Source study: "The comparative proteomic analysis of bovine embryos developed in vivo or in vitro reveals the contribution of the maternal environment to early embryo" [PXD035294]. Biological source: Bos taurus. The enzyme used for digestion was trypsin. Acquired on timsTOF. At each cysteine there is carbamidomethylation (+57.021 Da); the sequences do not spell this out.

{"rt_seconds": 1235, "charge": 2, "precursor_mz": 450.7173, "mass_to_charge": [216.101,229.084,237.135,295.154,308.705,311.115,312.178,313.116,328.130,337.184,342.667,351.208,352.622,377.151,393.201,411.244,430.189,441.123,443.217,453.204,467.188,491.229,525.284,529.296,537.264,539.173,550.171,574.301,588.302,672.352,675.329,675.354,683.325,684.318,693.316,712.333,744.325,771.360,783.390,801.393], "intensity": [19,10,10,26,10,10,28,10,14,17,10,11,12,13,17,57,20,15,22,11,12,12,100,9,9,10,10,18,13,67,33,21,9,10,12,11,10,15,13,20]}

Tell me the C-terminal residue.
That is arginine (R).

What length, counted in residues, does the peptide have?
Length: 7 residues.

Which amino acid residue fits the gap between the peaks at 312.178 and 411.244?
Difference 99.066, in line with valine (V) (residue mass 99.068).

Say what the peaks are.
b2: 229.084
VH internal: 237.135
y2-NH3: 295.154
y2: 312.178
y3: 411.244
y4: 525.284
y5: 672.352
y6-H2O: 783.390
y6: 801.393

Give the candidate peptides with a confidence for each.
(+42.01)-GEFNVHR
Assignment confidence: very high